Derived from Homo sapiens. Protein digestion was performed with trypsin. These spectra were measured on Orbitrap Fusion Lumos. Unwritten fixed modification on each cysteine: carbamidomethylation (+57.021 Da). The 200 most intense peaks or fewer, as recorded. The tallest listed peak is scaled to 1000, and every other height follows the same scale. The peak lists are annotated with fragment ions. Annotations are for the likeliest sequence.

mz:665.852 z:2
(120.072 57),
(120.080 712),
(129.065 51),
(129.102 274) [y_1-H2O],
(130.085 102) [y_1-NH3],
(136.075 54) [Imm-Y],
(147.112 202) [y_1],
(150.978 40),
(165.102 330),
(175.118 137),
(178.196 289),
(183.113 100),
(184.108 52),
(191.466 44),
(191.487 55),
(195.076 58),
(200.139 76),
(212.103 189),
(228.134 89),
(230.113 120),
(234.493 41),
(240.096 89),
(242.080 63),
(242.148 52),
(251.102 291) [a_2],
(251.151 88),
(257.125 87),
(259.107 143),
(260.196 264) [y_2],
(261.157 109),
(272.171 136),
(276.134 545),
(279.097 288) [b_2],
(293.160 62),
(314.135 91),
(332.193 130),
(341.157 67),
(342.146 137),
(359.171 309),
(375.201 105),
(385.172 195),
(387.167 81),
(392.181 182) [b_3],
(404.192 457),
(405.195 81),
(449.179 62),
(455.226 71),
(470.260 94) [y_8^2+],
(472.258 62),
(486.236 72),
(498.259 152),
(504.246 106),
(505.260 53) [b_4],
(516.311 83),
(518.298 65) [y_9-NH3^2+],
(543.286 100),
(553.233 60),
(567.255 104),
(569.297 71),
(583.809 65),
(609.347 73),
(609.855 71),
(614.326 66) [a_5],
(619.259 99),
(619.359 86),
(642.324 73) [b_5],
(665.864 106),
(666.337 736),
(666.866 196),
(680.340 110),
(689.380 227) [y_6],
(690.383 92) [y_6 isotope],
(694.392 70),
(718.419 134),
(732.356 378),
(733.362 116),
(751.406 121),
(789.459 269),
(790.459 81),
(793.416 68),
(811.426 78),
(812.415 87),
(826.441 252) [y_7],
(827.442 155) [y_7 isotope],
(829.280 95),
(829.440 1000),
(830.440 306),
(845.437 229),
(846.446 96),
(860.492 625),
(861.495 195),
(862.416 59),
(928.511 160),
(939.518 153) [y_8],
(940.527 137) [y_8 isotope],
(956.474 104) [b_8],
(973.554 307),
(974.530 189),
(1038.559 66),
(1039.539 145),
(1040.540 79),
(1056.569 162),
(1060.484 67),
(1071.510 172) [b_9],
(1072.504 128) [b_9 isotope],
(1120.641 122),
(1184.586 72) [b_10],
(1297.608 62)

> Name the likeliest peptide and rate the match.
DYILHGKEDIK
Match confidence: almost certain, 99%

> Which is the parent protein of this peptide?
Rod cGMP-specific 3',5'-cyclic phosphodiesterase subunit alpha (PDE6A, P16499), residues 320 to 330.

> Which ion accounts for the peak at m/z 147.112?
m/z 147.112, ion y_1, the last residue (K), charge 1+.

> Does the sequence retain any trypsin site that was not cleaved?
The peptide has 1, after K7.

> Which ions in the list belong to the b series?
b2, b3, b4, b5, b8, b9 and b10.